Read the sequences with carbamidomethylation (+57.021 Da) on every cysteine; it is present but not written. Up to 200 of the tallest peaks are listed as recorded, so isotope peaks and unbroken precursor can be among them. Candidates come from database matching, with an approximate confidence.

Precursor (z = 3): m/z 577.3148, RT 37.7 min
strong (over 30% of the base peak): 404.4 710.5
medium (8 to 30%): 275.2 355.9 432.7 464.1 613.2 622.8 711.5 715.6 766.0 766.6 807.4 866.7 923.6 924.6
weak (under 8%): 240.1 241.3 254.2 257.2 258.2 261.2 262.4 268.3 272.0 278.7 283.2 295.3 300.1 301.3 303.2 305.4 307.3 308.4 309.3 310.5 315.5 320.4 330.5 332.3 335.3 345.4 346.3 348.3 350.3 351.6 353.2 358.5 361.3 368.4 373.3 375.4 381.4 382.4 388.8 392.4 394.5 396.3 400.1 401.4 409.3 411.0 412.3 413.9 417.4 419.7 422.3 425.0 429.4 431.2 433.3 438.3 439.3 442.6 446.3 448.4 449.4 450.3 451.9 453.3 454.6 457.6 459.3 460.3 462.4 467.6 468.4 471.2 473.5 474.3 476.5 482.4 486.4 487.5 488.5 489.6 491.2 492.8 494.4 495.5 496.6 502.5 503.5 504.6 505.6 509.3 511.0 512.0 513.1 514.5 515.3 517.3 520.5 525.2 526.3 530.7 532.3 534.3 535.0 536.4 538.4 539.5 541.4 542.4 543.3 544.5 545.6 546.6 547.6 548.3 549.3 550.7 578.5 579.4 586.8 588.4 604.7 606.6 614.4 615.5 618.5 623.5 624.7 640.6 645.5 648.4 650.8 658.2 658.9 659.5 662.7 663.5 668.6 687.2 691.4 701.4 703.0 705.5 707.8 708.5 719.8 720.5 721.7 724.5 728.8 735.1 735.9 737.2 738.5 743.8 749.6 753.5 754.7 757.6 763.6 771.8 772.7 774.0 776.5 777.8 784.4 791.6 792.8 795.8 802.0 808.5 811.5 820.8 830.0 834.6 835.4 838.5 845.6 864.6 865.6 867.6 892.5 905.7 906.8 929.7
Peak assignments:
m/z 346.3: y4
m/z 459.3: y5 +P(+15.99)
m/z 613.2: y7 +GP
m/z 710.5: y8 +P
m/z 355.9: y8++
m/z 807.4: y9 +P
m/z 404.4: y9++
m/z 432.7: y10++ +G
m/z 622.8: y14++
m/z 715.6: y16++ +GK
m/z 766.0: y17++ +T
m/z 486.4: b6
m/z 753.5: b9 +PGL
m/z 866.7: b10 +L
m/z 923.6: b11 +G
m/z 460.3: y5 M+1
m/z 711.5: y8 M+1
m/z 754.7: b9 M+1
m/z 808.5: y9 M+1
m/z 867.6: b10 M+1
m/z 924.6: b11 M+1
Best candidate: AGATGKPGLLGPPGPP(+15.99)GGGR [85%]
Modified residues: oxidation on P16 | Elemental formula: C75H124N24O23 | Calculated mass: 1728.9271 Da | Precursor neutral mass: 1728.923 Da | Residues the ladder does not order: A1-A3, G5-K6, P7-L9, G14-P15, G17-R20

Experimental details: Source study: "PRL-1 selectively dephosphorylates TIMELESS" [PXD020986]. The sample under study is from Drosophila melanogaster. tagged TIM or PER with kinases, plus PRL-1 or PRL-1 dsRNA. Experimental condition: strain: S2; material: cells, immunoprecipitated gel band. Cleavage enzyme: trypsin. The mass spectrometer used was LTQ Orbitrap Elite, with CID as the fragmentation method. The fragment scans are low resolution (about ±0.5 m/z).